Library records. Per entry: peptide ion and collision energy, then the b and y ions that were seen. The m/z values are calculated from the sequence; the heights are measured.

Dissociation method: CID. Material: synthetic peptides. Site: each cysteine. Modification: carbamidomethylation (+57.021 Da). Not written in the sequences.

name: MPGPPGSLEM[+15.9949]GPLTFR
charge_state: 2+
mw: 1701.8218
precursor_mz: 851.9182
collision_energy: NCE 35
mz: [322.187, 423.235, 624.281, 633.372, 660.834, 690.393, 709.361, 737.872, 786.398, 837.429, 866.408, 966.471, 1013.443, 1079.555, 1166.587, 1223.609, 1280.601, 1320.662, 1381.649, 1417.714, 1474.736]
I: [4, 6, 2, 8, 15, 17, 79, 100, 57, 13, 4, 15, 4, 9, 8, 8, 4, 36, 2, 6, 15]
label: ["y(2)", "y(3)", "b(7)", "y(5)", "y(12)(2+)", "y(6)", "y(13)(2+)", "y(14)(2+)", "y(15)(2+)", "y(7)", "b(9)", "y(8)", "b(10)", "y(9)", "y(10)", "y(11)", "b(13)", "y(12)", "b(14)", "y(13)", "y(14)"]

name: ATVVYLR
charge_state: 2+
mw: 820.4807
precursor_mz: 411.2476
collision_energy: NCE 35
mz: [173.092, 175.119, 272.160, 288.203, 325.205, 371.229, 375.729, 451.266, 534.292, 550.335, 647.376, 649.403, 750.451]
I: [31, 17, 12, 23, 41, 44, 24, 67, 14, 93, 7, 100, 2]
label: ["b(2)", "y(1)", "b(3)", "y(2)", "y(5)(2+)", "b(4)", "y(6)(2+)", "y(3)", "b(5)", "y(4)", "b(6)", "y(5)", "y(6)"]

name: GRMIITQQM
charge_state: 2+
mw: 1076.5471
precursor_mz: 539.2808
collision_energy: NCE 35
mz: [214.130, 278.117, 336.697, 345.170, 400.726, 406.175, 458.254, 464.755, 507.223, 510.770, 571.338, 620.307, 672.386, 733.391, 800.445, 864.432, 928.503]
I: [3, 24, 26, 2, 9, 11, 26, 59, 96, 11, 100, 18, 27, 2, 45, 3, 22]
label: ["b(2)", "y(2)", "b(6)(2+)", "b(3)", "b(7)(2+)", "y(3)", "b(4)", "b(8)(2+)", "y(4)", "y(8)(2+)", "b(5)", "y(5)", "b(6)", "y(6)", "b(7)", "y(7)", "b(8)"]

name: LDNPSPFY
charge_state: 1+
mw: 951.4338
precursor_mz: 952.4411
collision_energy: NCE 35
mz: [329.150, 343.161, 426.202, 440.214, 513.234, 527.246, 610.287, 624.299, 724.330, 771.367, 839.357]
I: [5, 6, 73, 3, 7, 38, 100, 4, 35, 53, 2]
label: ["y(2)", "b(3)", "y(3)", "b(4)", "y(4)", "b(5)", "y(5)", "b(6)", "y(6)", "b(7)", "y(7)"]

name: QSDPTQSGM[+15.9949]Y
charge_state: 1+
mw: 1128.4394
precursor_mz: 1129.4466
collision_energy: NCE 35
mz: [473.170, 529.225, 601.229, 657.284, 702.276, 744.316, 799.329, 801.337, 914.356, 948.373, 1001.388]
I: [5, 3, 16, 12, 3, 13, 100, 6, 31, 22, 2]
label: ["y(4)", "b(5)", "y(5)", "b(6)", "y(6)", "b(7)", "y(7)", "b(8)", "y(8)", "b(9)", "y(9)"]

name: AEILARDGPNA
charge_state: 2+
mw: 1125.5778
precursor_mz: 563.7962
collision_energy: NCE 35
mz: [201.087, 301.151, 314.171, 315.154, 358.172, 385.214, 407.214, 413.725, 427.255, 462.251, 463.756, 473.199, 498.292, 519.272, 528.278, 629.300, 654.393, 700.337, 769.420, 813.421, 826.442, 926.505]
I: [30, 34, 58, 5, 9, 7, 2, 2, 38, 9, 89, 32, 46, 44, 11, 54, 54, 100, 17, 77, 51, 32]
label: ["b(2)", "y(3)", "b(3)", "y(6)(2+)", "y(4)", "b(7)(2+)", "y(8)(2+)", "b(8)(2+)", "b(4)", "b(9)(2+)", "y(9)(2+)", "y(5)", "b(5)", "b(10)(2+)", "y(10)(2+)", "y(6)", "b(6)", "y(7)", "b(7)", "y(8)", "b(8)", "y(9)"]

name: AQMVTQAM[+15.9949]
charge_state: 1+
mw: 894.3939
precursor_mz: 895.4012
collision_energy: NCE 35
mz: [331.143, 365.149, 430.212, 466.197, 531.260, 565.265, 659.318, 696.305, 730.355, 824.364]
I: [8, 14, 14, 63, 21, 17, 59, 36, 100, 1]
label: ["b(3)", "y(3)", "b(4)", "y(4)", "b(5)", "y(5)", "b(6)", "y(6)", "b(7)", "y(7)"]

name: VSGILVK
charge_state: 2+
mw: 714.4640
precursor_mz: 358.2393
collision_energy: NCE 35
mz: [147.113, 187.108, 244.129, 246.181, 470.297, 472.349, 529.371, 569.366, 616.403]
I: [10, 36, 2, 3, 4, 13, 100, 6, 61]
label: ["y(1)", "b(2)", "b(3)", "y(2)", "b(5)", "y(4)", "y(5)", "b(6)", "y(6)"]

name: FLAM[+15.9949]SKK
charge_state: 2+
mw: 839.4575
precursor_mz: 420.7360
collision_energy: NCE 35
mz: [147.113, 261.160, 290.660, 332.197, 347.202, 362.240, 479.232, 509.275, 566.264, 580.312, 693.396, 694.359]
I: [4, 26, 3, 3, 9, 3, 3, 6, 2, 100, 9, 9]
label: ["y(1)", "b(2)", "y(5)(2+)", "b(3)", "y(6)(2+)", "y(3)", "b(4)", "y(4)", "b(5)", "y(5)", "y(6)", "b(6)"]

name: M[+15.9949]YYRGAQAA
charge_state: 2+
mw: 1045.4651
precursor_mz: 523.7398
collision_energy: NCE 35
mz: [161.092, 289.151, 311.106, 379.668, 417.209, 443.697, 474.169, 479.216, 573.310, 630.270, 736.374, 758.329, 886.388, 957.425]
I: [2, 1, 2, 1, 1, 36, 2, 100, 2, 2, 4, 6, 14, 1]
label: ["y(2)", "y(3)", "b(2)", "b(6)(2+)", "y(5)", "b(7)(2+)", "b(3)", "b(8)(2+)", "y(6)", "b(4)", "y(7)", "b(6)", "b(7)", "b(8)"]

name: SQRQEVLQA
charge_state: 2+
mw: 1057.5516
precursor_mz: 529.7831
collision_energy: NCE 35
mz: [218.114, 331.198, 364.688, 372.199, 421.230, 422.238, 430.266, 485.259, 486.267, 500.258, 629.300, 728.369, 841.453, 843.468]
I: [9, 13, 3, 2, 12, 2, 9, 100, 3, 3, 5, 28, 35, 3]
label: ["y(2)", "y(3)", "b(6)(2+)", "b(3)", "b(7)(2+)", "y(7)(2+)", "y(4)", "b(8)(2+)", "y(8)(2+)", "b(4)", "b(5)", "b(6)", "b(7)", "y(7)"]

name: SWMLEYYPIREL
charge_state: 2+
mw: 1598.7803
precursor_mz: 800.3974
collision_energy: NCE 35
mz: [261.145, 405.159, 417.246, 518.243, 530.330, 541.779, 627.382, 647.286, 670.329, 734.850, 756.881, 790.446, 810.349, 953.509, 973.412, 1070.465, 1082.552, 1183.549, 1195.636, 1339.650]
I: [1, 7, 15, 5, 3, 1, 100, 18, 5, 17, 1, 27, 13, 40, 67, 2, 17, 12, 14, 9]
label: ["y(2)", "b(3)", "y(3)", "b(4)", "y(4)", "y(8)(2+)", "y(5)", "b(5)", "b(10)(2+)", "b(11)(2+)", "y(11)(2+)", "y(6)", "b(6)", "y(7)", "b(7)", "b(8)", "y(8)", "b(9)", "y(9)", "b(10)"]

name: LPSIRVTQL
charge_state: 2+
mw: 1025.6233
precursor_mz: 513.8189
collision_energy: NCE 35
mz: [211.144, 260.160, 298.176, 361.208, 408.751, 411.260, 448.272, 457.277, 460.277, 567.361, 616.378, 666.430, 729.462, 767.477, 816.494, 895.536, 913.547]
I: [7, 3, 2, 3, 3, 2, 45, 100, 2, 4, 7, 5, 3, 10, 25, 6, 7]
label: ["b(2)", "y(2)", "b(3)", "y(3)", "y(7)(2+)", "b(4)", "b(8)(2+)", "y(8)(2+)", "y(4)", "b(5)", "y(5)", "b(6)", "y(6)", "b(7)", "y(7)", "b(8)", "y(8)"]

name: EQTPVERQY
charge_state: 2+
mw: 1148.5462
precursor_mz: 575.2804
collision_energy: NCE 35
mz: [182.081, 258.108, 298.145, 310.140, 359.156, 396.206, 420.714, 446.730, 456.209, 466.241, 484.743, 510.759, 555.277, 595.283, 684.320, 694.352, 791.405, 840.421, 892.452, 968.480]
I: [9, 9, 1, 4, 11, 51, 4, 32, 1, 56, 15, 5, 2, 44, 3, 5, 100, 2, 23, 2]
label: ["y(1)", "b(2)", "y(4)(2+)", "y(2)", "b(3)", "y(6)(2+)", "b(7)(2+)", "y(7)(2+)", "b(4)", "y(3)", "b(8)(2+)", "y(8)(2+)", "b(5)", "y(4)", "b(6)", "y(5)", "y(6)", "b(7)", "y(7)", "b(8)"]